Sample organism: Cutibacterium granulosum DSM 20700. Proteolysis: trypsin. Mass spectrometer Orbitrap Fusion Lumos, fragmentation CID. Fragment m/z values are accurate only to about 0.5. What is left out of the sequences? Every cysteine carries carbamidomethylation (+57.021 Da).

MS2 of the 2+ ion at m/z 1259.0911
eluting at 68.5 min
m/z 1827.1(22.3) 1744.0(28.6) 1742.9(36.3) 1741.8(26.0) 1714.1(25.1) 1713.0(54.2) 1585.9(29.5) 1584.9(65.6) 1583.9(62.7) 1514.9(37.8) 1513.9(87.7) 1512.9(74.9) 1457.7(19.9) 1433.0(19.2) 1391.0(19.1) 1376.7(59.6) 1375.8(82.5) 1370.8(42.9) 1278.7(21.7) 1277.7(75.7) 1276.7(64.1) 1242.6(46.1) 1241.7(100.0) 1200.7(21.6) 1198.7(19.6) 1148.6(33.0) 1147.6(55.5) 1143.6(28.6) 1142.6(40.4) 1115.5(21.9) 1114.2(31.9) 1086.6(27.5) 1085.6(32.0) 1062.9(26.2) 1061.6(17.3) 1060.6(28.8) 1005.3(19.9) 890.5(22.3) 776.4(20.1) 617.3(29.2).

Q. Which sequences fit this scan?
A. MDVSQMLEAHVESGLNCTVAGIR
Probability: 90%
Other possibilities: n/a

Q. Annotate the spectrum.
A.
1241.7	b11
1513.9	y14 13C
1375.8	y13
1512.9	y14
1584.9	y15 13C
1276.7	y12
1583.9	y15
1376.7	y13 13C
1147.6	y11
1713.0	y16
1242.6	b11 13C
1370.8	b12
1142.6	b10
1148.6	y11 13C
1060.6	y10
1143.6	b10 13C
1741.8	b16
1714.1	y16 13C
890.5	y8
776.4	y7
1457.7	b13
1061.6	y10 13C

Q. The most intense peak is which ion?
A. m/z 1241.7 = b11; the first 11 residues (MDVSQMLEAHV), charge 1+.

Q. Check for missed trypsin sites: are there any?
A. No missed sites.

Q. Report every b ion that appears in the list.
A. b10, b11, b12, b13 and b16.

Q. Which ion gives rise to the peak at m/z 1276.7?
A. You are looking at y12 at m/z 1276.7, which corresponds to the last 12 residues (ESGLNCTVAGIR), charge 1+.